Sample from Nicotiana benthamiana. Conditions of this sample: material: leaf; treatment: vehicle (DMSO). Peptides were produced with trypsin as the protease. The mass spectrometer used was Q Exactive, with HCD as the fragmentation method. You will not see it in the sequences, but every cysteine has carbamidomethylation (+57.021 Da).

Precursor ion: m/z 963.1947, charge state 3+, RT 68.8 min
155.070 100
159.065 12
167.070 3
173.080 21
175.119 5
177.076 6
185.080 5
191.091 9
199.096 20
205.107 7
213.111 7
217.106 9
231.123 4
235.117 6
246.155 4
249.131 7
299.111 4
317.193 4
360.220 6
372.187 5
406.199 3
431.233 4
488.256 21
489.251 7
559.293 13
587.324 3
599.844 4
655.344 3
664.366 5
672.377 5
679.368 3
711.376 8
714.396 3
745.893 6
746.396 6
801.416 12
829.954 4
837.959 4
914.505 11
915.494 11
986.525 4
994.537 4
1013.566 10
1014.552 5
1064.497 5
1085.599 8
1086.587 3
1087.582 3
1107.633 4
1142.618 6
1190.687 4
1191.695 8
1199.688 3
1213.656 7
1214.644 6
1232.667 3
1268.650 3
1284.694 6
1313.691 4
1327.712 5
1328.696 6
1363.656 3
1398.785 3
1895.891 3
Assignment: VGSGAPVYLAAVLEYLAAEVLELAGNAAR 0.90
Mods: none | Calculated monoisotopic mass: 2886.5491 Da | Backbone bonds with an ion: 18 of 28
Fragment annotation: 175.119 [y1], 246.155 [y2], 317.193 [y3], 372.187 [b5], 406.199 [int LEY], 431.233 [y4], 488.256 [y5], 559.293 [y6], 655.344 [y7-17], 672.377 [y7], 801.416 [y8], 914.505 [y9], 915.494 [b10], 986.525 [b11], 1013.566 [y10], 1085.599 [b12], 1142.618 [y11], 1213.656 [y12], 1284.694 [y13], 1313.691 [y26-18(2+)], 1327.712 [b14]